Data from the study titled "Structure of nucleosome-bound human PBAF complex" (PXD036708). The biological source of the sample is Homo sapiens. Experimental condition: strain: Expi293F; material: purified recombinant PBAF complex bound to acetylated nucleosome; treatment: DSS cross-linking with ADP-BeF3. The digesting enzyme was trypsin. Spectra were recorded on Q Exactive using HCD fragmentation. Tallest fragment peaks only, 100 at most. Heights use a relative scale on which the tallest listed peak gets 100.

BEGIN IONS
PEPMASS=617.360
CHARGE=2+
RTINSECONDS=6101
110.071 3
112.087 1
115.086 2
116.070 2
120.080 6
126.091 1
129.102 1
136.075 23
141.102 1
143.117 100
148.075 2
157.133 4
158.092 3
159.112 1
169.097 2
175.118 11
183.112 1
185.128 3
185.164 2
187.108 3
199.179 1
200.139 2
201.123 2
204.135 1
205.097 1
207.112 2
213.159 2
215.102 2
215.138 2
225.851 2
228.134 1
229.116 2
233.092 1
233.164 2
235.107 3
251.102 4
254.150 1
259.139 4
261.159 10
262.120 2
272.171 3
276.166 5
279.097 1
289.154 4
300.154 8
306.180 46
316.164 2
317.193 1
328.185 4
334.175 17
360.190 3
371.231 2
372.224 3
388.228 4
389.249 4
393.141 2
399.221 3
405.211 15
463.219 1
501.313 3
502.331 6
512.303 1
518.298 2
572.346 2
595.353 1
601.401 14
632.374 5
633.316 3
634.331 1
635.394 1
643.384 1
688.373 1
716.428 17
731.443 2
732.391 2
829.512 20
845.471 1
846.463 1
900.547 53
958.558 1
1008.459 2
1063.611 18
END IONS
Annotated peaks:
y1: 175.12
y2: 276.17
y3: 389.25
y4: 502.33
y5: 601.40
y6: 716.43
y7: 829.51
y8: 900.55
y9: 1063.61
b2: 334.18
b3: 405.21
b4: 518.30
b5: 633.32
b6: 732.39
b7: 845.47
b8: 958.56
y1-NH3: 158.09
y2-NH3: 259.14
y3-NH3: 372.22
b2-H2O: 316.16
a1: 143.12
a2: 306.18
int AL-CO: 157.13
int AL: 185.13
int VL-CO: 185.16
int DV-CO: 187.11
int LD-CO: 201.12
int YA-CO: 207.11
int VL: 213.16
int DV: 215.10
int LT: 215.14
int LD: 229.12
int YA: 235.11
int ALD: 300.15
int LDV: 328.19
int ALDV: 399.22
int YALD: 463.22
immonium R-NH3: 112.09
immonium Y: 136.08
Interpretation: [Carbamidomethyl]-LYALDVLLTR (confidence 85%)
Chemical formula: C57H96N14O16 | Matched intensity: 81% | Backbone bonds with an ion: 9 of 9 | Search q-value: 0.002 | Species: Homo sapiens